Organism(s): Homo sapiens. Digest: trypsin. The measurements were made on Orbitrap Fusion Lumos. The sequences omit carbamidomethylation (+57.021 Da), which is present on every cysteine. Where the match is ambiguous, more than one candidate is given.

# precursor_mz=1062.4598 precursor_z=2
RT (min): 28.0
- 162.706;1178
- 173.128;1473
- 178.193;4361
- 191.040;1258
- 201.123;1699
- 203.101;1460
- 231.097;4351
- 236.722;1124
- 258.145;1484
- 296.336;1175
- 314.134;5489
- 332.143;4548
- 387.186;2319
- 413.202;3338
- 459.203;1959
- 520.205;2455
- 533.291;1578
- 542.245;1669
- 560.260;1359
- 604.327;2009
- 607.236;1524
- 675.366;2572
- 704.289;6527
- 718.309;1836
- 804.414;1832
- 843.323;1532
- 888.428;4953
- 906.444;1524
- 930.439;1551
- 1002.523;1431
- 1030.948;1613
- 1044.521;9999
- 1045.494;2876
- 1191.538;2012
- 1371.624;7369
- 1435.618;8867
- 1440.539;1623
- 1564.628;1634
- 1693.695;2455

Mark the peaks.
173.13 int(TV-28)
201.12 int(TV)
203.10 a2
231.10 b2
258.15 y2-18
314.13 b3-18
332.14 b3
387.19 y3-18
413.20 b4-18
459.20 int(ETVE)
533.29 y4
542.25 b5-18
560.26 b5
604.33 y5
675.37 y6
718.31 y12^2
804.41 y7
1191.54 y10
1371.62 y12-64
1435.62 y12
1693.70 y14

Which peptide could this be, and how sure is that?
* TETVEEPM(ox)EEEEAAKEEK (99%)

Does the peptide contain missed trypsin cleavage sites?
1 in total, after K15.